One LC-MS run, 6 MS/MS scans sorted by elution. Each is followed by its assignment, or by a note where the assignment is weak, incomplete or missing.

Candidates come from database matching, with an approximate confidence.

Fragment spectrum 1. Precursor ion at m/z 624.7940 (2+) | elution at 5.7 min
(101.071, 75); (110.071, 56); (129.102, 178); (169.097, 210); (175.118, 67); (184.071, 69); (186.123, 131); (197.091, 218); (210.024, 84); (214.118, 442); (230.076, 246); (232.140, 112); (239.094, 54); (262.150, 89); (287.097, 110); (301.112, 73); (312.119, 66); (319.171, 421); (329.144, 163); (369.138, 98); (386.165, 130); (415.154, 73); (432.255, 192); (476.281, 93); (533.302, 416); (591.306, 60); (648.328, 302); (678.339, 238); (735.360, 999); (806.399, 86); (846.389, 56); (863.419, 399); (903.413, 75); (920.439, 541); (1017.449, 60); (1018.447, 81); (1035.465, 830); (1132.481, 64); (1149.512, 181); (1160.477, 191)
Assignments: {"175.118": "y1", "262.150": "y2", "476.281": "y4", "648.328": "y5", "735.360": "y6", "863.419": "y7", "920.439": "y8", "1035.465": "y9", "1149.512": "y10", "214.118": "b2", "329.144": "b3", "386.165": "b4", "846.389": "y7-NH3", "903.413": "y8-NH3", "1017.449": "y9-H2O", "1018.447": "y9-NH3", "1132.481": "y10-NH3", "197.091": "b2-NH3", "312.119": "b3-NH3", "369.138": "b4-NH3", "186.123": "a2", "230.076": "internal-ND", "287.097": "internal-NDG", "301.112": "internal-DGQ", "415.154": "internal-NDGQ", "101.071": "imm. Q"}
Leading candidate: VNDGQSD[+57.0215]TISR
Confidence in the match: 35%

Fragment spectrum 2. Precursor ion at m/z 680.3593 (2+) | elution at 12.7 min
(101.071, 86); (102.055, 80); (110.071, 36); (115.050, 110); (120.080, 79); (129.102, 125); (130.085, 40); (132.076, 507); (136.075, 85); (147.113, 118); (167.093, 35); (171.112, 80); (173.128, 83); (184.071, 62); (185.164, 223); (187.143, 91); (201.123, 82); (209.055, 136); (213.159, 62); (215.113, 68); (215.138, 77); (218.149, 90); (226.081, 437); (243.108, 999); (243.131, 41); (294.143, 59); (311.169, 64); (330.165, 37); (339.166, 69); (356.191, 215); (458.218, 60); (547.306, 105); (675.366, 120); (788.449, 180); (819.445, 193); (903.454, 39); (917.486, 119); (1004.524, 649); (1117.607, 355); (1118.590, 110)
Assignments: {"147.113": "y1", "218.149": "y2", "547.306": "y5", "675.366": "y6", "788.449": "y7", "917.486": "y8", "1004.524": "y9", "1117.607": "y10", "243.108": "b2", "356.191": "b3", "129.102": "y1-H2O", "130.085": "y1-NH3", "201.123": "y2-NH3", "226.081": "b2-NH3", "339.166": "b3-NH3", "215.113": "a2", "187.143": "internal-TI-CO", "215.138": "internal-TI", "243.131": "internal-EL", "330.165": "internal-ISE", "101.071": "imm. Q", "102.055": "imm. E"}
Leading candidate: NQISELQS[+27.9949]TIAK
Confidence in the match: 60%
Next best: NQISELQST[+27.9949]IAK, 25%
The site of the modification is ambiguous.

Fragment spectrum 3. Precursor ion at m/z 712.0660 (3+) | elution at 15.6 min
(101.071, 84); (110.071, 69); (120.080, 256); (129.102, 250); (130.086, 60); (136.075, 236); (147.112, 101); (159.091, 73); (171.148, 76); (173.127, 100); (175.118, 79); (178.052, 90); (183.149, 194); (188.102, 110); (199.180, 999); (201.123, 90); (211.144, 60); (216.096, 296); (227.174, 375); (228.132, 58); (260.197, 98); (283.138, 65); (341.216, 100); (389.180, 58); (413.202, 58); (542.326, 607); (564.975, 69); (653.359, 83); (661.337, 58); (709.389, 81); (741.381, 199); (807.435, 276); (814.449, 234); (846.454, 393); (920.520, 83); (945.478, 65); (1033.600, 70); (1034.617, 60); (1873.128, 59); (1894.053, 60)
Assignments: {"147.112": "y1", "260.197": "y2", "542.326": "y5", "807.435": "y7", "920.520": "y8", "1033.600": "y9", "741.381": "y13 2+", "846.454": "y15 2+", "227.174": "b2", "341.216": "b3", "129.102": "y1-H2O", "130.086": "y1-NH3", "653.359": "y6-NH3", "709.389": "y13-CH4SO 2+", "945.478": "y17-NH3 2+", "199.180": "a2", "173.127": "internal-LS-CO", "183.149": "internal-PL-CO", "188.102": "internal-NT-CO", "201.123": "internal-LS", "211.144": "internal-PL", "216.096": "internal-NT", "228.132": "internal-IN", "283.138": "internal-QPG", "413.202": "internal-PLSD", "101.071": "imm. Q", "110.071": "imm. H"}
Leading candidate: LINTPLSDM[+15.9949]VLIHQPGQIK as its M+1 isotope
Confidence in the match: 99%
Theoretical neutral mass: 2132.1664 Da

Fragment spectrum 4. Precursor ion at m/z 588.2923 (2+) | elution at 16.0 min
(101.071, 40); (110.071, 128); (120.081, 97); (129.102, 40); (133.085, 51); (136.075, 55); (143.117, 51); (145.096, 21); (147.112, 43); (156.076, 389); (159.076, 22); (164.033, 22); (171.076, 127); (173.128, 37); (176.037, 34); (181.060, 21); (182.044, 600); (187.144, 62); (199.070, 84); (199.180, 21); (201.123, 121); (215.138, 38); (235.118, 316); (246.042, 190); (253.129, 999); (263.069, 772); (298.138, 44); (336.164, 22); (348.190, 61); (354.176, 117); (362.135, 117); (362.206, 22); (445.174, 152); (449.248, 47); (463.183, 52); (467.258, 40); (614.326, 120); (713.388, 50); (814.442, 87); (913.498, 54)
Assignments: {"156.076": "y1", "253.129": "y2", "354.176": "y3", "467.258": "y4", "614.326": "y5", "713.388": "y6", "814.442": "y7", "913.498": "y8", "263.069": "b2", "362.135": "b3", "463.183": "b4", "235.118": "y2-H2O", "336.164": "y3-H2O", "449.248": "y4-H2O", "348.190": "y6-H2O 2+", "199.070": "b2-CH4SO", "298.138": "b3-CH4SO", "445.174": "b4-H2O", "173.128": "internal-VT-CO", "187.144": "internal-LT-CO", "201.123": "internal-VT", "215.138": "internal-LT", "362.206": "internal-FLT", "110.071": "imm. H", "120.081": "imm. F"}
Leading candidate: DM[+15.9949]VTVFLTPH
Confidence in the match: 99%
Theoretical neutral mass: 1174.5692 Da | Precursor error: +0.7 ppm | Cleavage: one end was not made by the enzyme

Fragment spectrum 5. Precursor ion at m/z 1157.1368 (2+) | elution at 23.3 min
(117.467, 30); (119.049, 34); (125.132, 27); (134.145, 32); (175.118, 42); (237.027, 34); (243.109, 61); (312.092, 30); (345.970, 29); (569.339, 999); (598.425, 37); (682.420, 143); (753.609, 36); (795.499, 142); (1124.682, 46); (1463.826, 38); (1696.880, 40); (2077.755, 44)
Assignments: {"175.118": "y1", "569.339": "y5", "682.420": "y6", "795.499": "y7", "1463.826": "y13-NH3", "243.109": "internal-NQ"}
Leading candidate: LFNQLTNEDLQSIILPPLSR as its M+2 isotope
Confidence in the match: 55%

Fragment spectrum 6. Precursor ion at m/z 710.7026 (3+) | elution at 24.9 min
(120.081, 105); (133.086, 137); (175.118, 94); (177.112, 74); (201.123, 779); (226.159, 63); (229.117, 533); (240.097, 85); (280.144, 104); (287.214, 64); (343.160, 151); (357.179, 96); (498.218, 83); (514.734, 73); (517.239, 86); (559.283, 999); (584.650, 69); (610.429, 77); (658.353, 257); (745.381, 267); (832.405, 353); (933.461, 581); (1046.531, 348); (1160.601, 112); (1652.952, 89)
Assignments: {"175.118": "y1", "559.283": "y5", "280.144": "y5 2+", "658.353": "y6", "745.381": "y7", "832.405": "y8", "933.461": "y9", "1046.531": "y10", "229.117": "b2", "498.218": "b5-H2O", "201.123": "a2", "343.160": "internal-IN[+0.9840]N"}
Leading candidate: DLESAIN[+0.9840]NLLITSSVPASER
Confidence in the match: 45%
Next best: DLESAINN[+0.9840]LLITSSVPASER, 45%

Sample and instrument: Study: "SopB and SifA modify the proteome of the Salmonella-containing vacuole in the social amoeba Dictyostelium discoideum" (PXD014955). Organisms in this study: Dictyostelium discoideum and Salmonella enterica subsp. enterica serovar Typhimurium str. 14028S. Protease for the digest: trypsin. How were the spectra acquired? On Q Exactive, using HCD.